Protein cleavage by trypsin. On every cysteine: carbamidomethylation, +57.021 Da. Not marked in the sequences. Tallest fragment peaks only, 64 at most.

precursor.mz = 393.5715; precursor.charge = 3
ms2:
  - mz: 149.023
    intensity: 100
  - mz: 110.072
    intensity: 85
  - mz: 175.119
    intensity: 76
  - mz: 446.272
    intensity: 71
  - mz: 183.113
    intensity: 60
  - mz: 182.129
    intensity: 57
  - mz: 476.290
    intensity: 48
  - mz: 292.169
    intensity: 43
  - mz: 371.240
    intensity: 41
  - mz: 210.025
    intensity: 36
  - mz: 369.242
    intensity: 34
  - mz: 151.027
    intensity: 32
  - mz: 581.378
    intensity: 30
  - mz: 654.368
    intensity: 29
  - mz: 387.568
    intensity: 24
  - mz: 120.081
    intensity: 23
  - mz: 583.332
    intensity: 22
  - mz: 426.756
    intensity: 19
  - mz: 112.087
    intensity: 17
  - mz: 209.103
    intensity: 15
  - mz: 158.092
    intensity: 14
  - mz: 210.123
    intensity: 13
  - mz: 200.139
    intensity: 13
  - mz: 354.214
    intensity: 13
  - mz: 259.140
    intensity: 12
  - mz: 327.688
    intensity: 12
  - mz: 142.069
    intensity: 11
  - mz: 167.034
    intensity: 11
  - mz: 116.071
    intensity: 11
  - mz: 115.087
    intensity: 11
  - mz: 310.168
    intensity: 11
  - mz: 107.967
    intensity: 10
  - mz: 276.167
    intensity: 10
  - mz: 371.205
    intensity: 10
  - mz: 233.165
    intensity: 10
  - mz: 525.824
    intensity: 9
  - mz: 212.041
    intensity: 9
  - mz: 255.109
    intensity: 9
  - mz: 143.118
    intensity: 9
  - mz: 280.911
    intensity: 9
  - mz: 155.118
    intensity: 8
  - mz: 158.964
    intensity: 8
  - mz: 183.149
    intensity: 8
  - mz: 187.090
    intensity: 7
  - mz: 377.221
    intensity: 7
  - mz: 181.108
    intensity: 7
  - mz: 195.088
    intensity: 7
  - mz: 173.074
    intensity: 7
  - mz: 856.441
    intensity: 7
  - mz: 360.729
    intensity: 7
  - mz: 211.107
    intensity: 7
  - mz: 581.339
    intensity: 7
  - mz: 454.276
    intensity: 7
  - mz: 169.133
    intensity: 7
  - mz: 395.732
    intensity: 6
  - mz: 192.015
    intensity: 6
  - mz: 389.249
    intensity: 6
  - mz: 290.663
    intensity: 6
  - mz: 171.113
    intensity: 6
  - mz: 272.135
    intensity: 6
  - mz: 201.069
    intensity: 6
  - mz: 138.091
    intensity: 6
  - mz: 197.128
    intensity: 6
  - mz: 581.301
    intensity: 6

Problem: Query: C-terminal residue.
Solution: Arginine, R.

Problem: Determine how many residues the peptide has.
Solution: It has 10 residues.

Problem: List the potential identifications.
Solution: QVVDRPLPVR (confidence 99%)

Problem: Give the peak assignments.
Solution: Imm-R-17 (112.087) | y(1)-17 (158.092) | y(1) (175.119) | a(2) (200.139) | b(2)-18 (210.123) | b(2)-17 (211.107) | b(5)-18(2+) (290.663) | y(3)-17 (354.214) | y(6)-17(2+) (360.729) | y(6)(2+) (369.242) | internal VDR (371.205) | y(3) (371.240) | precursor-18(3+) (387.568) | b(7)-18(2+) (395.732) | y(7)(2+) (426.756) | y(8)(2+) (476.290) | y(9)(2+) (525.824) | b(5)-17 (581.301) | y(5) (581.378)